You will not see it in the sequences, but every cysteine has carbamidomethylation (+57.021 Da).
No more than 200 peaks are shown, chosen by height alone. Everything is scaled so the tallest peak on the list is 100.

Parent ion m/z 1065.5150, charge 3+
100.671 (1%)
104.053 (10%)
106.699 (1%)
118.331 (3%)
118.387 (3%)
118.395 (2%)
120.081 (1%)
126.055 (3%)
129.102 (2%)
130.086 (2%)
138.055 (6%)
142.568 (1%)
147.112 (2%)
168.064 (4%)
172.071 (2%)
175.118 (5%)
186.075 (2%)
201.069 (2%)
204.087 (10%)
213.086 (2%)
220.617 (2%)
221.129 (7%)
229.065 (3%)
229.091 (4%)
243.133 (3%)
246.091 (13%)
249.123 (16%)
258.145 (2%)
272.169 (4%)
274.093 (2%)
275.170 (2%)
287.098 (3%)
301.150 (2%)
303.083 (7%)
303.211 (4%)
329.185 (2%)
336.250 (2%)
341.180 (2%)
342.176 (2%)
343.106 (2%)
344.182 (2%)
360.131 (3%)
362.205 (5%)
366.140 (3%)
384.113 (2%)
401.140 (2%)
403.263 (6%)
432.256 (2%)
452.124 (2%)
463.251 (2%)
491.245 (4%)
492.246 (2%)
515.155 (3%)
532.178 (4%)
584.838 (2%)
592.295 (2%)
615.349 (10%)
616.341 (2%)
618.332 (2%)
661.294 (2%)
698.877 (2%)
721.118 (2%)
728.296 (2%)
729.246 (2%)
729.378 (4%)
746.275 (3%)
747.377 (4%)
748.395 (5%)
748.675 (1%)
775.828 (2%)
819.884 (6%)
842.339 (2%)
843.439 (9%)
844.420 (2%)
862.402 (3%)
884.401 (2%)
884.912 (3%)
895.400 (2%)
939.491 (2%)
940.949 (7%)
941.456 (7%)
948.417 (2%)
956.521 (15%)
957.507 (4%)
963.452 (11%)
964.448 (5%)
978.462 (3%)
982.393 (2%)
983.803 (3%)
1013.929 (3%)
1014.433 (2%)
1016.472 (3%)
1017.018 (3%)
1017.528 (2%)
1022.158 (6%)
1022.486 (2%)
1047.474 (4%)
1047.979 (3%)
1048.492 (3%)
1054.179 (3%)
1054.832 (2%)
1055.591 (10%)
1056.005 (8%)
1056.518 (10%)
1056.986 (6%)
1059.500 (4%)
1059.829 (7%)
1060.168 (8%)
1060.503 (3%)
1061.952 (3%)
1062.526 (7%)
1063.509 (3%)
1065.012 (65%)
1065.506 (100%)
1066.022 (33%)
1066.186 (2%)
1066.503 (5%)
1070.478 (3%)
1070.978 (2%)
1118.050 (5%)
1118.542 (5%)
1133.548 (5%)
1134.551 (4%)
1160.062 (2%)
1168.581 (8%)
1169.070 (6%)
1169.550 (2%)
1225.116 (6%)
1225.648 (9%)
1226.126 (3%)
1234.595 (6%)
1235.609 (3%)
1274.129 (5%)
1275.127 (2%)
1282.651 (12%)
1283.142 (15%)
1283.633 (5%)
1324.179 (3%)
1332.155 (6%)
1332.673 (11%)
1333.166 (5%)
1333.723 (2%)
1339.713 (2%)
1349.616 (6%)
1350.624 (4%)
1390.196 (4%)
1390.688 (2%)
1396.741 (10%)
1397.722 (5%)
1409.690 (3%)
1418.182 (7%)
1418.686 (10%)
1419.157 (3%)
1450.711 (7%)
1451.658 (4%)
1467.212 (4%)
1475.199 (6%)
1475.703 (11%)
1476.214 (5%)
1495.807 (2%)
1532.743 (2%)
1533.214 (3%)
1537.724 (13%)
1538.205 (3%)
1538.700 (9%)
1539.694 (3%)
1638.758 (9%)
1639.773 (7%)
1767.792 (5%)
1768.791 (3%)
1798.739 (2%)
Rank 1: MNNGDVDLTSDRYSMVGGNLVINNPDKQK
Confidence in the match: 99%
Chemical formula: C132H216N40O48S2
Calculated monoisotopic mass: 3193.5132 Da
Mass error: +3.1 ppm
Explained intensity: 45%
Measured neutral mass: 3193.523 Da
Fragment ions: 147.112 = y1, 275.170 = y2, 403.263 = y3, 615.349 = y5, 729.378 = y6, 843.439 = y7, 956.521 = y8, 1055.591 = y9, 584.838 = y10^2+, 1339.713 = y12, 1396.741 = y13, 698.877 = y13^2+, 1495.807 = y14, 748.395 = y14^2+, 1017.018 = y18^2+, 1118.050 = y20^2+, 1168.581 = y21^2+, 1225.116 = y22^2+, 1282.651 = y23^2+, 1332.155 = y24^2+, 1418.182 = y26^2+, 1475.199 = y27^2+, 246.091 = b2, 360.131 = b3, 532.178 = b5, 746.275 = b7, 1798.739 = b16, 1013.929 = b19^2+, 1070.478 = b20^2+, 129.102 = y1-H2O, 130.086 = y1-NH3, 258.145 = y2-NH3, 939.491 = y8-NH3, 1160.062 = y21-NH3^2+, 1274.129 = y23-NH3^2+, 1409.690 = y26-NH3^2+, 229.065 = b2-NH3, 343.106 = b3-NH3, 515.155 = b5-NH3, 729.246 = b7-NH3, 842.339 = b8-NH3, 775.828 = b14-H2O^2+, 948.417 = b18-NH3^2+, 1061.952 = b20-NH3^2+, 1451.658 = b27-H2O^2+, 1059.500 = precursor-H2O^3+, 1065.506 = precursor^3+, 172.071 = int. NG, 213.086 = int. PD, 229.091 = int. NN, 287.098 = int. NGD, 341.180 = int. PDK, 342.176 = int. INN, 401.140 = int. NNGD, 104.053 = imm(M), 1014.433 = b19^2+ iso1, 1017.528 = y18^2+ iso1, 1059.829 = precursor-H2O^3+ iso1, 1060.168 = precursor-H2O^3+ iso2, 1060.503 = precursor-H2O^3+ iso3, 1070.978 = b20^2+ iso1, 1118.542 = y20^2+ iso1, 1283.142 = y23^2+ iso1, 1283.633 = y23^2+ iso2, 1418.686 = y26^2+ iso1, 1475.703 = y27^2+ iso1, 1476.214 = y27^2+ iso2

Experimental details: The sample derives from Homo sapiens. Experimental condition: material: brain tissue; clinical group: idiopathic Parkinson's disease. Enzymatic digestion was performed using trypsin. Instrument = Q Exactive HF; fragmentation = HCD.